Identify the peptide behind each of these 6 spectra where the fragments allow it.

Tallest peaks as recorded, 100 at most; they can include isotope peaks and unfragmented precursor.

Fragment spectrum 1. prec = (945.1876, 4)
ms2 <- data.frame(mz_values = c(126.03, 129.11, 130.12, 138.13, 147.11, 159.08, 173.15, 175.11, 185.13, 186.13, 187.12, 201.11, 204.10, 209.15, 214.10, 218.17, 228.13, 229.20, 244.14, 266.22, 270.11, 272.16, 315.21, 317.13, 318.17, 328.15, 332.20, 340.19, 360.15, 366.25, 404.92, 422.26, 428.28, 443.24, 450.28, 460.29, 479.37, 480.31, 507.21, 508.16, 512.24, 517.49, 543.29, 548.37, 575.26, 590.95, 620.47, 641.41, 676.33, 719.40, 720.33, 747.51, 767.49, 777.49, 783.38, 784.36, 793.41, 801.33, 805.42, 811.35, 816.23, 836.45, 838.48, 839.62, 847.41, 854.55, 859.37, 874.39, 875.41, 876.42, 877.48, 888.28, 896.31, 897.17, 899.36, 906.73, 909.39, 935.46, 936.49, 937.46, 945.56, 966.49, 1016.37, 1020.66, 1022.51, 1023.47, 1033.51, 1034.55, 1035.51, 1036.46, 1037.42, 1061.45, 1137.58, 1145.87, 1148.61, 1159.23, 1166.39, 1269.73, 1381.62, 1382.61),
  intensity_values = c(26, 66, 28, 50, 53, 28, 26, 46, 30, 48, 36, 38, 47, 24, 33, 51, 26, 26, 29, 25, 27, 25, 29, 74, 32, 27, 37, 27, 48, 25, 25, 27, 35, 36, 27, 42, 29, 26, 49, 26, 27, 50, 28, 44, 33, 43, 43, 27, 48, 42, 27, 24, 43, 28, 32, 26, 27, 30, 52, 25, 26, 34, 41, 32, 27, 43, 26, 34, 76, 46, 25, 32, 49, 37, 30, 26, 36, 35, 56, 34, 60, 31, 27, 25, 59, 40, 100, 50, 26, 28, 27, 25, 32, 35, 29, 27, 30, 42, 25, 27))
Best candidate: VNVHGIFSVSSAALVEVHKSEES[Phospho]EEPMETDQNAK
Match confidence: 70%
Alternatives: VNVHGIFSVSSAALVEVHKS[Phospho]EESEEPMETDQNAK (confidence 25%)
Ions assigned (first sequence): 129.11: y1-H2O, 147.11: y1, 186.13: a2, 214.10: b2, 218.17: y2, 315.21: y3-NH3, 332.20: y3, 422.26: a4, 450.28: b4, 460.29: y4, 479.37: a5, 507.21: b5, 575.26: y5, 620.47: b6, 676.33: y6, 767.49: b7, 805.42: y7, 854.55: b8, 936.49: y8, 937.46: y8 isotope, 1033.51: y9, 1034.55: y9 isotope, 1269.73: b13

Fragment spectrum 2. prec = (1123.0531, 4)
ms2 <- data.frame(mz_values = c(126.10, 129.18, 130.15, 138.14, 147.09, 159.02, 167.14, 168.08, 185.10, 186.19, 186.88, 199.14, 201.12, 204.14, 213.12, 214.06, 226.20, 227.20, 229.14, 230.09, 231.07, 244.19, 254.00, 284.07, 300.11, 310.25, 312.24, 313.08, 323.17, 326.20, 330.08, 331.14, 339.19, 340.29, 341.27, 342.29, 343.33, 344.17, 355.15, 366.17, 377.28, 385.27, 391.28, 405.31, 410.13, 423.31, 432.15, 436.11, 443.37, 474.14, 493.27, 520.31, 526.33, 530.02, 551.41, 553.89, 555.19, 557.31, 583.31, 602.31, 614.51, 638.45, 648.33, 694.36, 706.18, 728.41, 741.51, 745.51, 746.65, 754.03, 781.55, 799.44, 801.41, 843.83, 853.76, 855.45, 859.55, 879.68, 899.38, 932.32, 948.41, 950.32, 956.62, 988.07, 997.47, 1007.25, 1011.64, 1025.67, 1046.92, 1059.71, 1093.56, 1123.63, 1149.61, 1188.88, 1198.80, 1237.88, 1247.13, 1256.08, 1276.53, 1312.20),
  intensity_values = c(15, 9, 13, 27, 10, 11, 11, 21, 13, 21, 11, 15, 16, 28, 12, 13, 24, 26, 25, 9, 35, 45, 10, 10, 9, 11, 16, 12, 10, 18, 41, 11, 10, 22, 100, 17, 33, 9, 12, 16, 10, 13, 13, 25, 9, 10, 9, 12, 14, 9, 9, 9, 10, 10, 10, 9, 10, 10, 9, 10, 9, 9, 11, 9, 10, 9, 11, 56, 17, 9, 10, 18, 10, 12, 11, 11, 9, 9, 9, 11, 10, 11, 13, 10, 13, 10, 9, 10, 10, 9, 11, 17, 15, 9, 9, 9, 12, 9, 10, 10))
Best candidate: unknown

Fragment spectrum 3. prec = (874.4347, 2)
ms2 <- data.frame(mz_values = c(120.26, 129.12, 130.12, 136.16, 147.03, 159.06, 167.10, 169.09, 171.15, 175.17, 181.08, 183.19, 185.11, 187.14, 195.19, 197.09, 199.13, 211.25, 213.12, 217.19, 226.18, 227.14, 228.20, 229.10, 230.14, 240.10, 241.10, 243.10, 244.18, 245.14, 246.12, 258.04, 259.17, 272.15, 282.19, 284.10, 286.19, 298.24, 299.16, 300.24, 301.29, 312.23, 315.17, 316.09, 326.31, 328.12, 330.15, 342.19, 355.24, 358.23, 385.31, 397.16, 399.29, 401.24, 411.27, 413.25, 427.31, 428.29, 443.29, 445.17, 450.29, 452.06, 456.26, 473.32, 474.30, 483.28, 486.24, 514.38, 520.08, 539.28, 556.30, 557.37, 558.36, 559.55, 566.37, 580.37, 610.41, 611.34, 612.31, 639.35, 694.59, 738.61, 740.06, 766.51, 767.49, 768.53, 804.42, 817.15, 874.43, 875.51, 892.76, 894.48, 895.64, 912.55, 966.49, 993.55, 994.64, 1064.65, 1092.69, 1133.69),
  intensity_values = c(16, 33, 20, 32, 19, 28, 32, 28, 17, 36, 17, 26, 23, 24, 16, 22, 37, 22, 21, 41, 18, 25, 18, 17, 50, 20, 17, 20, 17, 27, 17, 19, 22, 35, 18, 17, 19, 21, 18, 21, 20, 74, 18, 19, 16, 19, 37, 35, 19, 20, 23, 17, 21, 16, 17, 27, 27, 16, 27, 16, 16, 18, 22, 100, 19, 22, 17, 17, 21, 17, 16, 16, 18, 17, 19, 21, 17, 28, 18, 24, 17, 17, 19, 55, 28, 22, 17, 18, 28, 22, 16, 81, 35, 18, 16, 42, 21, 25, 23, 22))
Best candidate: DTIIDVVGAPLT[Phospho]PNSR
Match confidence: 99%
Alternatives: -
Cleavages seen: 7 of 15
Order not shown by the fragments: V6-T12, P13-S15
Ions assigned: 175.17: y1, 199.13: b2-H2O, 217.19: b2, 245.14: y2-NH3, 312.23: b3-H2O, 330.15: b3, 358.23: y3-H2O, 443.29: b4, 456.26: y4-NH3, 473.32: y4, 474.30: y4 isotope, 556.30: y5-H3PO4, 558.36: b5, 639.35: b6-H2O, 766.51: y7-H3PO4 or y14++, 817.15: y15++, 894.48: y9-H3PO4, 895.64: y9-H3PO4 isotope, 993.55: y10-H3PO4, 994.64: y10-H3PO4 isotope, 1092.69: y11-H3PO4

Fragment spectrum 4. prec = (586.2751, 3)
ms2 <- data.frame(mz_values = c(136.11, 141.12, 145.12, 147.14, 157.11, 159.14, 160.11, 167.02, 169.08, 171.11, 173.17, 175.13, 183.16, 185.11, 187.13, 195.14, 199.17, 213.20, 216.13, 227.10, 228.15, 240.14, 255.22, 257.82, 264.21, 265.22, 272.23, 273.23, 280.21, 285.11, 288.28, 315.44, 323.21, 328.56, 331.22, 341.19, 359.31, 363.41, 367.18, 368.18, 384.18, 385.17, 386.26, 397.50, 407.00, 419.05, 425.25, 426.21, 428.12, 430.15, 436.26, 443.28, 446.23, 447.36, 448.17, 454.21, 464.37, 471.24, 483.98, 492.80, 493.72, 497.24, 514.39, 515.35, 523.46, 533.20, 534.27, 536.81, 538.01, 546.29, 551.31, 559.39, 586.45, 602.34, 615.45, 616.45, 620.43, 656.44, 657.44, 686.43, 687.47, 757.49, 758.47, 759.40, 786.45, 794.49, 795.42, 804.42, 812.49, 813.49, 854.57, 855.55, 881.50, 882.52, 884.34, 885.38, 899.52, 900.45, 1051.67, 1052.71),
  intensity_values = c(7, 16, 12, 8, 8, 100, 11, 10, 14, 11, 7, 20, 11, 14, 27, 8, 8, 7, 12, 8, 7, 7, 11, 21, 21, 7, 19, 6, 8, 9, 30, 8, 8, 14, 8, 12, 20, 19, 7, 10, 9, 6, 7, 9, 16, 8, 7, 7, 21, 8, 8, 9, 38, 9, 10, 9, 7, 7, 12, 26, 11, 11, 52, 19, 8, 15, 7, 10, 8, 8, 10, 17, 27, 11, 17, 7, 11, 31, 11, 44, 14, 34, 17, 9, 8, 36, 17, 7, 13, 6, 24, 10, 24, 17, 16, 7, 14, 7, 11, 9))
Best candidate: SVSGASTGLSSS[Phospho]PLSSPR
Match confidence: 80%
Alternatives: SVSGASTGLSS[Phospho]SPLSSPR (confidence 10%)
Ions assigned (first sequence): 157.11: y1-H2O, 159.14: a2, 175.13: y1, 187.13: b2, 255.22: y2-NH3, 272.23: y2, 280.21: y5++, 331.22: b4, 341.19: y3-H2O, 359.31: y3, 384.18: b5-H2O, 446.23: y4, 447.36: y4 isotope, 471.24: b6-H2O, 559.39: y5, 656.44: y6, 657.44: y6 isotope, 812.49: y8-H3PO4, 813.49: y8-H3PO4 isotope, 899.52: y9-H3PO4, 900.45: y9-H3PO4 isotope

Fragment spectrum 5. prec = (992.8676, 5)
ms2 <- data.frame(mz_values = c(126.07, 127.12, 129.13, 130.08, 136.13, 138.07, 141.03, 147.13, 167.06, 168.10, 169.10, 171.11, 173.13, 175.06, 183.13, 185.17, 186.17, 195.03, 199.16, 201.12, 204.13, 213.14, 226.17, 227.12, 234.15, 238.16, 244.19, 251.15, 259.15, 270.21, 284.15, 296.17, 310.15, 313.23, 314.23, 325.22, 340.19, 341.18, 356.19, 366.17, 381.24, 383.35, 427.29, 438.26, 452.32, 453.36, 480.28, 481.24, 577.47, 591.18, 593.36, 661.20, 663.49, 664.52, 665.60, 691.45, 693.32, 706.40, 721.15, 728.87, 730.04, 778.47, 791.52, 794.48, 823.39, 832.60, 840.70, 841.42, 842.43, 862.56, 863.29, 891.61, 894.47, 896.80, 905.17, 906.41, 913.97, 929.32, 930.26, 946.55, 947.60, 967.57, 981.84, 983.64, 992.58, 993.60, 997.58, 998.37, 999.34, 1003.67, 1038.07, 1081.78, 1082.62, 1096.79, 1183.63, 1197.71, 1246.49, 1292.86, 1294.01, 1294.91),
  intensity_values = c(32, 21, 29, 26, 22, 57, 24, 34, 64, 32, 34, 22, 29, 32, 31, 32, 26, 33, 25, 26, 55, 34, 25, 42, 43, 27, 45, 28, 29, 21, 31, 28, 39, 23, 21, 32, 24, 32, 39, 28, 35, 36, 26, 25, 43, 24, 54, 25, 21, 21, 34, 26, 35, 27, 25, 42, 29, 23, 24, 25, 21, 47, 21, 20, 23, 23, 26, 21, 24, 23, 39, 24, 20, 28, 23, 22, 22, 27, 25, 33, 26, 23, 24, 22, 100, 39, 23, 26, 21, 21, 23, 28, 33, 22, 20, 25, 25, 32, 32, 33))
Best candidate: no peptide assigned

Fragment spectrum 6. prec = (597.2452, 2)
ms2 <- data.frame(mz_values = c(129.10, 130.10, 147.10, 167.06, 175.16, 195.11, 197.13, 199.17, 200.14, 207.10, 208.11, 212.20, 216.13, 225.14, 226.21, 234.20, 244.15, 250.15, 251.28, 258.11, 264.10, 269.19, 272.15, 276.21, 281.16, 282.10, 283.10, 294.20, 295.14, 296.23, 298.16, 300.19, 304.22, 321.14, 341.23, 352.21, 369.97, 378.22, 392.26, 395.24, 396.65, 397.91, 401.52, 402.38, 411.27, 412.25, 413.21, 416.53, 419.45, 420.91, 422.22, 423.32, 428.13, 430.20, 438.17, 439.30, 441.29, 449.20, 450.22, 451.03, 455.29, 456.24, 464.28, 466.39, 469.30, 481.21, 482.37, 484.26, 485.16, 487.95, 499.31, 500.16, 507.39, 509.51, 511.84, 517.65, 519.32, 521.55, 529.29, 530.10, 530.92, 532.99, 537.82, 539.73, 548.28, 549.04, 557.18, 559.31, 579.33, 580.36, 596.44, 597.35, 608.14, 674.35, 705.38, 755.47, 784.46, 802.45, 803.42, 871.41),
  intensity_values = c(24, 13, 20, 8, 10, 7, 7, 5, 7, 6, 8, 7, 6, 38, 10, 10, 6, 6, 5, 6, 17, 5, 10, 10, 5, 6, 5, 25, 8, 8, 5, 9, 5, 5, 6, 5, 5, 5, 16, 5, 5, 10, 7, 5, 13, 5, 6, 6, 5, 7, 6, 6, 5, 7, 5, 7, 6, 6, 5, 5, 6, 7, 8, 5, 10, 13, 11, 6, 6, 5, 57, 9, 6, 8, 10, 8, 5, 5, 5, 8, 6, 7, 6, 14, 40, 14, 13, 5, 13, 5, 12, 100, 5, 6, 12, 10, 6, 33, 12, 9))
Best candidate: SHS[Phospho]PPTDGTSK
Match confidence: 99%
Alternatives: -
Cleavages seen: 6 of 10
Order not shown by the fragments: S1-H2, P5-D7, G8-T9
Ions assigned: 129.10: y1-H2O, 147.10: y1, 197.13: a2, 207.10: b2-H2O, 216.13: y2-H2O, 225.14: b2, 234.20: y2, 294.20: b3-H3PO4, 392.26: y4, 548.28: precursor-H3PO4++, 705.38: y7, 802.45: y8, 803.42: y8 isotope, 871.41: y9-H3PO4

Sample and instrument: Species sampled: Mus musculus. The experiment used Orbitrap Fusion Lumos as its mass spectrometer. MS2 resolution: low (0.5 m/z tolerance).